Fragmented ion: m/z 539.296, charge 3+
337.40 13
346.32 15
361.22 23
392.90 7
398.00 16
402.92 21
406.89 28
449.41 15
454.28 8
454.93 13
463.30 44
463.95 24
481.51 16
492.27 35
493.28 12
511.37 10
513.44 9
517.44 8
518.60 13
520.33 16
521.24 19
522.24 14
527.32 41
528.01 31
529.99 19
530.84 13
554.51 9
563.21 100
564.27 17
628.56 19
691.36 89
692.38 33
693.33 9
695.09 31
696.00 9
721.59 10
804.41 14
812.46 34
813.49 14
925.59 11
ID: VQNKAASLIQAMWR
Reliability: 99%
Chemical formula: C71H118N22O19S; Calculated mass: 1614.8664 Da; Intensity explained: 68%
Peak identities: 346.32 (y(5)^2) | 361.22 (y(2)) | 402.92 (y(6)^2) | 406.89 (b(8)^2) | 454.28 (b(9)-18^2) | 463.30 (b(9)^2) | 492.27 (y(3)) | 493.28 (y(3) 13C) | 527.32 (b(10)^2) | 563.21 (y(4)) | 564.27 (y(4) 13C) | 628.56 (b(12)^2) | 691.36 (y(5)) | 692.38 (y(5) 13C) | 695.09 (y(12)^2) | 721.59 (b(13)^2) | 804.41 (y(6)) | 812.46 (b(8)) | 813.49 (b(8) 13C) | 925.59 (b(9))

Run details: Sample details: run type: standard; material: synthetic tryptic peptide pool. Instrument and fragmentation method: Orbitrap Fusion ETD, CID. Fragments were measured at unit resolution, so match them within 0.5 m/z. Source: synthetic peptides.